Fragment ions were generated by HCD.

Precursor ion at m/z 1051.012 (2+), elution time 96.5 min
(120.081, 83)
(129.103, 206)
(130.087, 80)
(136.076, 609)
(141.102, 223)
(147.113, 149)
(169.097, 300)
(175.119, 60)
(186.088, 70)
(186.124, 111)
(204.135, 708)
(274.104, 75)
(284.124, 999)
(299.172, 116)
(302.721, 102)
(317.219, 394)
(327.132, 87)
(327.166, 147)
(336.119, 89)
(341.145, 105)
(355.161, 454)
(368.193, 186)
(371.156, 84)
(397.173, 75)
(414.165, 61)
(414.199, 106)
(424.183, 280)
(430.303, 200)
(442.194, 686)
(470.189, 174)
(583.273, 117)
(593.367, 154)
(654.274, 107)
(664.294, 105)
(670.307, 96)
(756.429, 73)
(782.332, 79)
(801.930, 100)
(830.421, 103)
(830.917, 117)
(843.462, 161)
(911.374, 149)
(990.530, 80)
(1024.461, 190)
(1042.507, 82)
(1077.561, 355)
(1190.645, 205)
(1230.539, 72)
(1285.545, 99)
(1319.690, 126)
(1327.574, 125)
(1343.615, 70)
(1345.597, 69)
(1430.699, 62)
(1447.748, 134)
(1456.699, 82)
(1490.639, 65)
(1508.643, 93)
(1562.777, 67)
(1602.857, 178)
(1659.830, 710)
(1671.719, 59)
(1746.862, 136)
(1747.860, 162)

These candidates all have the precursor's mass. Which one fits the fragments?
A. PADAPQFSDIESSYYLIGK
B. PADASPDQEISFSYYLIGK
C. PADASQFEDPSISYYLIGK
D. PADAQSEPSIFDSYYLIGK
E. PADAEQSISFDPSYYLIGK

The answer is B, PADASPDQEISFSYYLIGK. How many b and y ions does each candidate match? 14 for A, 27 for B, 17 for C, 14 for D and 14 for E.

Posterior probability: 99%
Fragment annotation: 120.081 -> imm. F | 129.103 -> y1-H2O | 130.087 -> y1-NH3 | 136.076 -> imm. Y | 141.102 -> a2 | 147.113 -> y1 | 169.097 -> b2 | 186.124 -> y2-H2O | 204.135 -> y2 | 274.104 -> internal-DAS | 284.124 -> b3 | 317.219 -> y3 | 327.132 -> internal-YY | 327.166 -> a4 | 341.145 -> internal-PDQ | 355.161 -> b4 | 371.156 -> internal-DASP | 414.165 -> internal-SYY | 414.199 -> a5 | 424.183 -> b5-H2O | 430.303 -> y4 | 442.194 -> b5 | 470.189 -> internal-PDQE | 583.273 -> internal-PDQEI | 593.367 -> y5 | 654.274 -> b7 | 670.307 -> internal-PDQEIS | 756.429 -> y6 | 782.332 -> b8 | 830.421 -> y14 2+ | 830.917 -> y14 2+ 13C | 843.462 -> y7 | 911.374 -> b9 | 990.530 -> y8 | 1024.461 -> b10 | 1042.507 -> parent-NH3 2+ | 1077.561 -> y9 | 1190.645 -> y10 | 1319.690 -> y11 | 1327.574 -> b13-H2O | 1345.597 -> b13 | 1447.748 -> y12 | 1490.639 -> b14-H2O | 1508.643 -> b14 | 1562.777 -> y13 | 1659.830 -> y14 | 1671.719 -> b15 | 1746.862 -> y15 | 1747.860 -> y15 13C